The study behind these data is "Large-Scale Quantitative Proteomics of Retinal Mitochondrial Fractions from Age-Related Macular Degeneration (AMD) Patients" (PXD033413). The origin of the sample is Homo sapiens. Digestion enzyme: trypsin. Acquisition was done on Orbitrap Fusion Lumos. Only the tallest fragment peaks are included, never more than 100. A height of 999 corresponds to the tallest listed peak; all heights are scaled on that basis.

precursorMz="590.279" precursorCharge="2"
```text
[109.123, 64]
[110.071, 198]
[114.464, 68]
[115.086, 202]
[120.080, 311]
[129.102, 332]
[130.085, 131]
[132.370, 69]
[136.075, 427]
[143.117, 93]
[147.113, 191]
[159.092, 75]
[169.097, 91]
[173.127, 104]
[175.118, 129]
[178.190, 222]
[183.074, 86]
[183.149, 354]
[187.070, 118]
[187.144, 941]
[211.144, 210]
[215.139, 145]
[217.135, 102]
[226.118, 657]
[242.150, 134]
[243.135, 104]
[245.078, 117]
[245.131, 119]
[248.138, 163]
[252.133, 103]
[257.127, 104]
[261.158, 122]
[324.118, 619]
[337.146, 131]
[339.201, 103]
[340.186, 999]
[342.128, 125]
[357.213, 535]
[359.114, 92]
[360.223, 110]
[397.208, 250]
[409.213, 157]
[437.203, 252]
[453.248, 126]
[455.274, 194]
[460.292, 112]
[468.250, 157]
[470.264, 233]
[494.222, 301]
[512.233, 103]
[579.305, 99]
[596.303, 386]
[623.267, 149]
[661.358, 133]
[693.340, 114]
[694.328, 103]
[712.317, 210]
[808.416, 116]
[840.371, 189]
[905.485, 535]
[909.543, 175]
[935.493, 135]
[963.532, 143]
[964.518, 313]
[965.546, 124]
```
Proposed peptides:
1. EDPLGEAQ[Ammonia-loss]PQI - 70%
Neutral mass: 1178.543 Da
Identified fragments:
y2-H2O+ 242.15
y2-NH3+ 243.14
b2+ 245.08
b3-H2O+ 324.12
y3-H2O+ 339.20
y3-NH3+ 340.19
b3+ 342.13
y3+ 357.21
int(PLGE) 397.21
b4-H2O+ 437.20
y4+ 468.25
b5-H2O+ 494.22
b5+ 512.23
b6-H2O+ 623.27
b7+ 712.32
y9+ 935.49